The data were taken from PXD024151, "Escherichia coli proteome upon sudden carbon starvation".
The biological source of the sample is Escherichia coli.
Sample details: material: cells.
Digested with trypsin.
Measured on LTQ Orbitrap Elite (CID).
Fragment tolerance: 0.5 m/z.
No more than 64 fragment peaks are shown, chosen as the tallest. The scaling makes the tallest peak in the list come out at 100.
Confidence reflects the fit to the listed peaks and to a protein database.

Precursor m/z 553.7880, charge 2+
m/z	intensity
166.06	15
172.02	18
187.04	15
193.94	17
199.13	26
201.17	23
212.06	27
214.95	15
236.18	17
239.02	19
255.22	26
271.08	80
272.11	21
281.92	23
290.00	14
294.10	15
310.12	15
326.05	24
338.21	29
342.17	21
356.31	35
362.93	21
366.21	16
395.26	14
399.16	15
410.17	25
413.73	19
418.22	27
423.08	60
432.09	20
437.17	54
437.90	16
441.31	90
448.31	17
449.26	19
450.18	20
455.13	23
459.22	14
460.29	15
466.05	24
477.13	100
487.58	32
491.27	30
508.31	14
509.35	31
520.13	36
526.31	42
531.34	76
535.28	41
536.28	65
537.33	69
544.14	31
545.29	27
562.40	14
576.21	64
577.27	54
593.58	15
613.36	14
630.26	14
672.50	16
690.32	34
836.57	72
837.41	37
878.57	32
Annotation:
477.13 y4
576.21 y5
836.57 y7
172.02 b2
271.08 b3
418.22 b4
531.34 b5
630.26 b6
613.36 b6-NH3
459.22 y4-H2O or y8-H2O^2+
837.41 y7 M+1
Likeliest peptide: NGVM(ox)IVNTSR, very strong, 99%
Modifications: oxidation on M4
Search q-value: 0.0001
Source protein: D-lactate dehydrogenase (ldhA, P52643)
Measured neutral mass: 1105.561 Da
Order taken from the database: N1-G2, N7-R10